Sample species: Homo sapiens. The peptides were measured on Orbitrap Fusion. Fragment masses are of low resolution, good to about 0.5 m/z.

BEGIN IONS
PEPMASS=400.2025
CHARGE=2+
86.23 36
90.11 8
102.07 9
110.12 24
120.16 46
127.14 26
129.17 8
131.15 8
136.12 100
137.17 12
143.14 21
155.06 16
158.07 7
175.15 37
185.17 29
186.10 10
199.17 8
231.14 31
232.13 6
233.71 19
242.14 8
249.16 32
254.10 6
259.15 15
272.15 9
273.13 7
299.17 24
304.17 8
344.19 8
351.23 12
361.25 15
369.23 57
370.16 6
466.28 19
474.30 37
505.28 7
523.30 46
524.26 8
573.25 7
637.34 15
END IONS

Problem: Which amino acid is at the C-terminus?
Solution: Residue: arginine (R).

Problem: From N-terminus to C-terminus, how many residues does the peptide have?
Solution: 7 amino acid residues.

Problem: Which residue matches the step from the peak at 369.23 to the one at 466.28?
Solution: Delta = 97.05; match: proline (P) (residue mass 97.05).

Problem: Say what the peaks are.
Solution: 185.17 (y1+ +R(+10)); 272.15 (y2+ +S); 369.23 (y3+ +P); 466.28 (y4+ +P); 233.71 (y4++); 523.30 (y5+ +G); 254.10 (y2-H2O+); 351.23 (y3-H2O+); 505.28 (y5-H2O+); 259.15 (b2-H2O+); 102.07 (a1+); 249.16 (a2+); 120.16 (Imm-F); 370.16 (y3+ iso1); 524.26 (y5+ iso1)

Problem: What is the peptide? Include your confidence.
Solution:
1. EFGPPSR(+10) (prob. 0.99)

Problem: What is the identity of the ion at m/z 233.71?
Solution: m/z: 233.71 | Ion: y4++ | Description: the last 4 residues (PPSR), charge 2+

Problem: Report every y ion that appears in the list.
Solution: y1, y2, y3, y4 and y5.

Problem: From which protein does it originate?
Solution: Kinesin-like protein KIF2A (KIF2A, O00139), residues 148 to 154.